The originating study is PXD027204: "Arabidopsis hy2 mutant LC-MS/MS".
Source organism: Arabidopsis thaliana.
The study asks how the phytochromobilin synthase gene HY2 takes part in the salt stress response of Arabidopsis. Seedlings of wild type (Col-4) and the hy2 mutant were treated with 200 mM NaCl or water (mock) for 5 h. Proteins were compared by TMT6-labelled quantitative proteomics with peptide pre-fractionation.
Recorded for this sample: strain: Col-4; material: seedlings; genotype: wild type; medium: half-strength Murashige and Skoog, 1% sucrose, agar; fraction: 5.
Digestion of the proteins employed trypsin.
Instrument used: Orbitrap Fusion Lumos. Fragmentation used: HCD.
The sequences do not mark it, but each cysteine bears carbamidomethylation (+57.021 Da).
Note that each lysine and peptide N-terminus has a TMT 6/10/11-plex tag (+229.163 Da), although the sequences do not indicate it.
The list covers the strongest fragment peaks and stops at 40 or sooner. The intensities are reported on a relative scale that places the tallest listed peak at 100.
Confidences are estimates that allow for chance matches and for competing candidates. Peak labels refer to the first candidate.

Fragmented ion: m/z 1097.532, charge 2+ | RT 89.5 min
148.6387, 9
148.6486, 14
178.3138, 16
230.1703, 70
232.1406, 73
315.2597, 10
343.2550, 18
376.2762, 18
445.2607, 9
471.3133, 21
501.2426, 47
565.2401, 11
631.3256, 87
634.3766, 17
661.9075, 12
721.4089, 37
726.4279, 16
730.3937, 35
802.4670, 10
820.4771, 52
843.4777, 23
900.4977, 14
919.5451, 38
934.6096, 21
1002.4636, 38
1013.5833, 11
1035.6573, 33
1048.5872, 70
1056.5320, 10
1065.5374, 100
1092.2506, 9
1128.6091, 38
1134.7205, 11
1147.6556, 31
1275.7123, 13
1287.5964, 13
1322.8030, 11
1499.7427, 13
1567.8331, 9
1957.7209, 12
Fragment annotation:
232.1406 → y(2) +GR
565.2401 → y(5) +M[Oxidation]AD
445.2607 → b(3) +GTG
631.3256 → b(5) +AD
730.3937 → b(6) +V
843.4777 → b(7) +I
900.4977 → b(8) +G
1013.5833 → b(9) +L
1128.6091 → b(10) +D
501.2426 → y(5)-CH4SO
1002.4636 → y(9)-CH4SO
1287.5964 → y(12)-CH4SO
1499.7427 → y(14)-CH4SO
1065.5374 → p-CH4SO++
230.1703 → tag ion
Match: GTGADVIGLDWTVDM[Oxidation]ADGR - high, 90%
PTMs: oxidation on M15 | Elemental formula: C90[13C]4H149N24[15N]O33S | Share of listed intensity explained: 53% | Bond coverage: 9 of 18 | Precursor neutral mass: 2193.049 Da | Order not shown by the fragments: G1-G3, A4-D5, W11-D14, M15-D17, G18-R19
Probable co-eluting peptide: LQYSVVEVQSFSEDESTVTSNKK, charge 3, m/z 1097.92; its peaks: y(1) 376.2762, b(2) 471.3133, b(3) 634.3766, b(4) 721.4089, b(5) 820.4771, b(6) 919.5451, y(4) 934.6096, y(5) 1035.6573, b(7) 1048.5872, y(6) 1134.7205, b(8) 1147.6556, b(9) 1275.7123, y(8) 1322.8030